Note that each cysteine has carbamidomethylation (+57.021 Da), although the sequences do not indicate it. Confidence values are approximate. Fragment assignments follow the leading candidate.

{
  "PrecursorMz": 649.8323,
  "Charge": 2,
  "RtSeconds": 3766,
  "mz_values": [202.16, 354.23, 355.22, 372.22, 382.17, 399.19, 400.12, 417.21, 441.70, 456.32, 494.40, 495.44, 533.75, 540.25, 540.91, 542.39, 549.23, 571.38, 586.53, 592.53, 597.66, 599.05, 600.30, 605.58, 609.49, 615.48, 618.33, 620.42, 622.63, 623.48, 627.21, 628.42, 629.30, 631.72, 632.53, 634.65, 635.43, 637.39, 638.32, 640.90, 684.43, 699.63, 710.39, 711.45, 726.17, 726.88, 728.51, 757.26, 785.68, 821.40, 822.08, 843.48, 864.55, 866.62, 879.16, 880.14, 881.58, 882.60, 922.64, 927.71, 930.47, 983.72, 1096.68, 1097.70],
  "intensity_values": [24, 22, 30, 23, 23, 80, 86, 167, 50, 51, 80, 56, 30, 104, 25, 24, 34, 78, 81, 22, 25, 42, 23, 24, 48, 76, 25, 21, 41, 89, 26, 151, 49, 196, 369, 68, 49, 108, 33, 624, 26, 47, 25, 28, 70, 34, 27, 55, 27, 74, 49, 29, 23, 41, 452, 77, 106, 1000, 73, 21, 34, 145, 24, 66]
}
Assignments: 456.32 = y4 | 571.38 = y5 | 684.43 = y6 | 785.68 = y7 | 882.60 = y8 | 983.72 = y9 | 202.16 = b2 | 417.21 = b4 | 615.48 = b6 | 728.51 = b7 | 843.48 = b8 | 930.47 = b9 | 864.55 = y8-H2O | 399.19 = b4-H2O | 400.12 = b4-NH3 | 710.39 = b7-H2O | 711.45 = b7-NH3 | 1096.68 = b11-H2O | 640.90 = precursor-H2O++
Possible identities:
  SNNTPTLDSLAR[Label:13C(6)15N(4)], probability 0.99
Modified residues: a heavy SILAC label on R12
Theoretical neutral mass: 1297.6502 Da
Explained intensity: 45%
Bonds covered: 8 of 11
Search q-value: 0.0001
Precursor neutral mass: 1297.650 Da
Residues whose order the peaks leave open: S1-N2, L10-R12

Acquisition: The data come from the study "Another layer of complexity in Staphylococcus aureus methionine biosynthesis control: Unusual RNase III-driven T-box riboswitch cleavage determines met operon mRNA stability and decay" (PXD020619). The sample is from Staphylococcus aureus subsp. aureus str. Newman. Digest: trypsin. Note that fragmentation was by CID. The fragment scans are low resolution (about ±0.5 m/z).